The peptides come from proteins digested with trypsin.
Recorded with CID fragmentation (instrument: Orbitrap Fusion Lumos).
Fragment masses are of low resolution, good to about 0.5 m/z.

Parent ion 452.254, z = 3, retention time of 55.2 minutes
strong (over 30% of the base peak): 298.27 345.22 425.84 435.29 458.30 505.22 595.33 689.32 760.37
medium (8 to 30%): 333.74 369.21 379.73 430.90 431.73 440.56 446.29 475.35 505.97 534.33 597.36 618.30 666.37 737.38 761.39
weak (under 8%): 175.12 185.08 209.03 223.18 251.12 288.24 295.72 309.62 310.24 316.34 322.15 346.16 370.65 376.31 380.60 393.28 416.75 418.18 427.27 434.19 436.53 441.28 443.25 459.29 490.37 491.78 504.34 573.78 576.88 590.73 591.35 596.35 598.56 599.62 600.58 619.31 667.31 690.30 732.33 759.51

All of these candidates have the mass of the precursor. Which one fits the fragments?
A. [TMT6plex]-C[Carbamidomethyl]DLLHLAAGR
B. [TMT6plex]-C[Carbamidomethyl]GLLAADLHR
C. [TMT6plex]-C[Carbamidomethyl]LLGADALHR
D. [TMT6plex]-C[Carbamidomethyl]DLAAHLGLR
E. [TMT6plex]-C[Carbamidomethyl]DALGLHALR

Option D.

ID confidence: high, 99%
Interpreted peaks:
mz,ion
175.12,y1
288.24,y2
298.27,y5^2+
333.74,y6^2+
345.22,y3
369.21,y7^2+
425.84,y8^2+
441.28,y4-NH3
446.29,p-H2O^3+
458.30,y4
459.29,y4 M+1
505.22,b2
505.97,b7^2+
534.33,b8^2+
595.33,y5
596.35,y5 M+1
618.30,b3
619.31,b3 M+1
666.37,y6
667.31,y6 M+1
689.32,b4
690.30,b4 M+1
737.38,y7
760.37,b5
761.39,b5 M+1